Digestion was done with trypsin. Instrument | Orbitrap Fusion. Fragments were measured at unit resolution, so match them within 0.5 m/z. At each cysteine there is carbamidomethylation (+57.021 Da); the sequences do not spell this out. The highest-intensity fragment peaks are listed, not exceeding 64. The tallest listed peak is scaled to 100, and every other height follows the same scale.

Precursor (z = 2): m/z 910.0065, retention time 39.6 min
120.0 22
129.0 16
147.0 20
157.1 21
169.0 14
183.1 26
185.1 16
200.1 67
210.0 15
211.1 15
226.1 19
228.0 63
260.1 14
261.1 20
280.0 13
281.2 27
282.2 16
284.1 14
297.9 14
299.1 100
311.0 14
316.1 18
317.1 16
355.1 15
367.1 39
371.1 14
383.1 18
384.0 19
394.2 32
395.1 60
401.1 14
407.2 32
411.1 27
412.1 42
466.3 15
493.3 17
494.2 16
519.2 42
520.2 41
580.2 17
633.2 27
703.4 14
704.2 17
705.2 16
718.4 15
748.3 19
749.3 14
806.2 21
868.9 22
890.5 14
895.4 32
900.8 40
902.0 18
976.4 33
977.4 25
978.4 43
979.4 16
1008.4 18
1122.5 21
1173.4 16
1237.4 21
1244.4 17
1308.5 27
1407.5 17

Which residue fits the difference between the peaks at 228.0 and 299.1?
A residue mass of 71.0, that of alanine (A), matches the observed gap of 71.1.

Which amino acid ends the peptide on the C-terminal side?
It is lysine (K).

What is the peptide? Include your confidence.
* QVAIVADNIFDLLM(ox)LK (prob. 99%)

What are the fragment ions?
y1 +K 147.0, y2 +L 260.1, y3 +M(ox) 407.2, y5 +LL 633.2, y6 +D 748.3, y7 +F 895.4, y8 +I 1008.4, y9 +N 1122.5, y10 +D 1237.4, y11 +A 1308.5, y12 +V 1407.5, y12^2 704.2, b2 +QV 228.0, b3 +A 299.1, b4 +I 412.1, y1-H2O 129.0, b2-H2O 210.0, b4-H2O 394.2, b4-NH3 395.1, b5-H2O 493.3, a2 200.1, prec-H2O^2 900.8, F immonium 120.0